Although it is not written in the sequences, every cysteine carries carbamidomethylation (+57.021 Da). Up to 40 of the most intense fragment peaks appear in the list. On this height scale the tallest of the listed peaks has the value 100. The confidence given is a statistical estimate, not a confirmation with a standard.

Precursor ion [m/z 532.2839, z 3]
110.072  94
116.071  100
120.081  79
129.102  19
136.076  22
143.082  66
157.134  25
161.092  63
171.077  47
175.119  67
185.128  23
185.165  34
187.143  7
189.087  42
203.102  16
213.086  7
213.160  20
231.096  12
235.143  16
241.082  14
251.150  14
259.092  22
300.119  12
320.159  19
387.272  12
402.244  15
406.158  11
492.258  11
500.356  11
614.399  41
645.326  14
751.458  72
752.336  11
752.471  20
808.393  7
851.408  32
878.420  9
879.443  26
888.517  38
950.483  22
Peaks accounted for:
110.072	H immonium
120.081	F immonium
161.092	a2
171.077	b2-H2O
175.119	y1
185.165	int LV-CO
189.087	b2
203.102	int TE-CO
213.086	int TE-H2O
213.160	int LV
231.096	int TE
241.082	int EE-H2O
251.150	int IH
259.092	int EE
300.119	b3-H2O
387.272	y3
406.158	int EEF
500.356	y4
614.399	y5
751.458	y6
888.517	y7
Best candidate: STEEFIHHNLVLR, 0.99
Calculated mass: 1593.8263 Da | Error: +2.2 ppm | Stretches of unproven order: S1-T2, E3-I6, V11-L12

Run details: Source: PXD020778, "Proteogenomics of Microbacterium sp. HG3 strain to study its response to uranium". The origin of the sample is Microbacterium sp. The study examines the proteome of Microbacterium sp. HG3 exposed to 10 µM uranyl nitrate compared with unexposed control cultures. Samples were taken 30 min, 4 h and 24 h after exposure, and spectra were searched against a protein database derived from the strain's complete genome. Recorded for this sample: strain: HG3. For digestion, trypsin was used. Spectra were acquired on Q Exactive HF.